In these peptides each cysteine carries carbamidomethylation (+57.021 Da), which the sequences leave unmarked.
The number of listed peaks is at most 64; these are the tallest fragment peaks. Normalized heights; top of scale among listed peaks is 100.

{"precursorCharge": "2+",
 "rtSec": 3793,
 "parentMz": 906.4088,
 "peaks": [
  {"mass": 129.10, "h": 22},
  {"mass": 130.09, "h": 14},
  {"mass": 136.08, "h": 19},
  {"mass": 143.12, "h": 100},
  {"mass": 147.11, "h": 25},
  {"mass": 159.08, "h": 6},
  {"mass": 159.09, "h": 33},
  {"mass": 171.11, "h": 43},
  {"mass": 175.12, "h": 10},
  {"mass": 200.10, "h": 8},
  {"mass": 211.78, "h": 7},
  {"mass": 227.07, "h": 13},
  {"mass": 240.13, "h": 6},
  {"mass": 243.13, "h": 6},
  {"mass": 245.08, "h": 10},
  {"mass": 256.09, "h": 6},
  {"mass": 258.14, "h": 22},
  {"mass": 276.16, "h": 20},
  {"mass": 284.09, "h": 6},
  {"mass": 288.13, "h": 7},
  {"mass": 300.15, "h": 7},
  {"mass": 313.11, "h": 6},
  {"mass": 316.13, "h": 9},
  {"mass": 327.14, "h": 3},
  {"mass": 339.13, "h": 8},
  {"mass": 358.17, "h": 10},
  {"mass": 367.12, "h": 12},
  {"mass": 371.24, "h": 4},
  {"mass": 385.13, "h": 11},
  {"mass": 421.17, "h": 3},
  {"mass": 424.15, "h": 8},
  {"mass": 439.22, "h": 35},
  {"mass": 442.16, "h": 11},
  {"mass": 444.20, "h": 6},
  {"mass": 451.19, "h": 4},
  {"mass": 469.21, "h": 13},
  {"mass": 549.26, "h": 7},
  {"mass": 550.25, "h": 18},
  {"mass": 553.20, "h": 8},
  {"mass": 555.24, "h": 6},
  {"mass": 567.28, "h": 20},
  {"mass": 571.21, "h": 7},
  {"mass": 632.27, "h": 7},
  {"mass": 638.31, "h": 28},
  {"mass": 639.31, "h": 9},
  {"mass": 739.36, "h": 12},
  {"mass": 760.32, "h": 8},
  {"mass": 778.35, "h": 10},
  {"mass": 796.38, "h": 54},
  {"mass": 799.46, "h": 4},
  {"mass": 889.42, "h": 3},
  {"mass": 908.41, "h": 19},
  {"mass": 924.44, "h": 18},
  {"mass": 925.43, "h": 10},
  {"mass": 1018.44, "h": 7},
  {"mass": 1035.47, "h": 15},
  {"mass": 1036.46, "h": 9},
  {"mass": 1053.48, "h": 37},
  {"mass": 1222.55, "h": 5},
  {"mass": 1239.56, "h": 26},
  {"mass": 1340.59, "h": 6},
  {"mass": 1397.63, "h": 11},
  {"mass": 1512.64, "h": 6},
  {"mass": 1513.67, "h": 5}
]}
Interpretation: GIEDGTWEQGTAQYEK, high, 99%
Modifications: none
Elemental formula: C78H114N20O30
Precursor error: +1.1 ppm
Bonds covered: 14 of 15
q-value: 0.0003
Identified fragments:
- 129.10: y1-H2O
- 130.09: y1-NH3
- 136.08: imm. Y
- 143.12: a2
- 147.11: y1
- 159.08: internal GT
- 159.09: imm. W
- 171.11: b2
- 200.10: internal AQ
- 227.07: internal ED-H2O
- 243.13: internal IE
- 245.08: internal ED
- 258.14: y2-H2O
- 276.16: y2
- 288.13: internal TW
- 300.15: b3
- 358.17: internal QGTA
- 421.17: internal QYE
- 439.22: y3
- 549.26: y4-H2O
- 550.25: y4-NH3
- 555.24: b6-H2O
- 567.28: y4
- 638.31: y5
- 739.36: y6
- 796.38: y7
- 924.44: y8
- 1035.47: y9-H2O
- 1036.46: y9-NH3
- 1053.48: y9
- 1222.55: y10-NH3
- 1239.56: y10
- 1340.59: y11
- 1397.63: y12
- 1512.64: y13

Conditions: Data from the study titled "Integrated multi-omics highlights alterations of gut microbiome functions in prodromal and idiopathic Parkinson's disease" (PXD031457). Digestion: trypsin. Acquired on Q Exactive HF.